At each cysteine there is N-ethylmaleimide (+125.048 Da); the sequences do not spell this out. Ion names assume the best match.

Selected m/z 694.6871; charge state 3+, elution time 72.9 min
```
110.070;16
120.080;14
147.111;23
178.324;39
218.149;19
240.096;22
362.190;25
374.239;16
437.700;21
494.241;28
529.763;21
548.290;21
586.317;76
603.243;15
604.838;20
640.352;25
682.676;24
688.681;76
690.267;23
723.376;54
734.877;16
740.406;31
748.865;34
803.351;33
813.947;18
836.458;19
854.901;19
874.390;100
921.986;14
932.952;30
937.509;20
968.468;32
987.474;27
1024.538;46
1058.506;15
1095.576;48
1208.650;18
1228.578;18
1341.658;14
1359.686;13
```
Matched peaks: imm. H (110.070) | imm. F (120.080) | y1 (147.111) | y2 (218.149) | b2 (240.096) | y7^2 (362.190) | y4 (374.239) | y11^2 (548.290) | y6 (586.317) | b5 (603.243) | y12^2 (604.838) | y13^2 (640.352) | p-18^3 (688.681) | b6 (690.267) | y7 (723.376) | y15^2 (740.406) | b14^2 (748.865) | b7 (803.351) | y16^2 (813.947) | y8 (836.458) | b16^2 (854.901) | b8 (874.390) | y18^2 (921.986) | b18^2 (932.952) | y9 (937.509) | b19^2 (968.468) | b9 (987.474) | y10 (1024.538) | b10 (1058.506) | y11 (1095.576) | y12 (1208.650) | b12-18 (1228.578) | b13-18 (1341.658) | b13 (1359.686)
Leading candidate: QE(-18.01)SEFSLALASTLHPDGVAK, probability 55%; else QES(-18.01)EFSLALASTLHPDGVAK, probability 20%; else QESE(-18.01)FSLALASTLHPDGVAK, probability 15%
These differ only in where the modification sits.
Observed mass: 2081.039 Da

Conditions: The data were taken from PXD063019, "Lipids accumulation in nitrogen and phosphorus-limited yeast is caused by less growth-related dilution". The study's record names Yarrowia lipolytica and Rhodotorula toruloides. Recorded for this sample: strain: IFO0880; material: cells; method: label-free data-dependent acquisition, Orbitrap Fusion Lumos. The protease here was trypsin. Fragment ions were generated by HCD.